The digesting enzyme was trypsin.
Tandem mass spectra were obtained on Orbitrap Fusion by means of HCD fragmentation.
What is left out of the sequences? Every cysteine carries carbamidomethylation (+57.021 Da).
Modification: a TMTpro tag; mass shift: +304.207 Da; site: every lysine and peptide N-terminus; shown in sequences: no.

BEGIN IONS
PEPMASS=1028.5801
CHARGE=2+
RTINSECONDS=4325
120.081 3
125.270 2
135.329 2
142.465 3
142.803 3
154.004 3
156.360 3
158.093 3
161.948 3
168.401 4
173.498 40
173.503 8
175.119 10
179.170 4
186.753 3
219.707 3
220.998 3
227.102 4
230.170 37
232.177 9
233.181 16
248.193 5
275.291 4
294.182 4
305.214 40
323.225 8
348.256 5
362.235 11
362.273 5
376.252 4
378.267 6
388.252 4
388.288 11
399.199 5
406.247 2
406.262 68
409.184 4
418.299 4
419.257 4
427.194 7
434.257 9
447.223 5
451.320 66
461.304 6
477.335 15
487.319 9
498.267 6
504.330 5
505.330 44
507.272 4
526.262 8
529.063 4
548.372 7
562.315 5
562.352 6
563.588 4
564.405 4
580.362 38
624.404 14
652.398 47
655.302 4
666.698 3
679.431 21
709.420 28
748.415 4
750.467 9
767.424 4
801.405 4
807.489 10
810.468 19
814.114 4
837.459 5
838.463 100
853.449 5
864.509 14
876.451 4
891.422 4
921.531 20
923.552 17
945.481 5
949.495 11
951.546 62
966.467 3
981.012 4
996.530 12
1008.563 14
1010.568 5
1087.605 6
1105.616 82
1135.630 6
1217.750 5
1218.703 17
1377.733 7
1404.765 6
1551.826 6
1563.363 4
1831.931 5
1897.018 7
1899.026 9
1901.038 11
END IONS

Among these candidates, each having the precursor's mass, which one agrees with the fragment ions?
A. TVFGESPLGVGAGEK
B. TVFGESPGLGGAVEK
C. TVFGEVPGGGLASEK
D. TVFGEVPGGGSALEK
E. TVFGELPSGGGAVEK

E.

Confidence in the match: firm
Matched peaks:
- 120.081: imm(F)
- 305.214: cleaved tag
- 378.267: a1
- 406.262: b1
- 427.194: int. PSGGGA
- 447.223: int. FGEL
- 451.320: y1
- 477.335: a2
- 487.319: b2-18
- 505.330: b2
- 562.352: y2-18
- 580.362: y2
- 624.404: a3
- 652.398: b3
- 679.431: y3
- 709.420: b4
- 750.467: y4
- 807.489: y5
- 810.468: a5
- 838.463: b5
- 864.509: y6
- 921.531: y7
- 923.552: a6
- 951.546: b6
- 1008.563: y8
- 1087.605: y9-18
- 1105.616: y9
- 1135.630: b8
- 1218.703: y10
- 1377.733: b12
- 1404.765: y12
- 1551.826: y13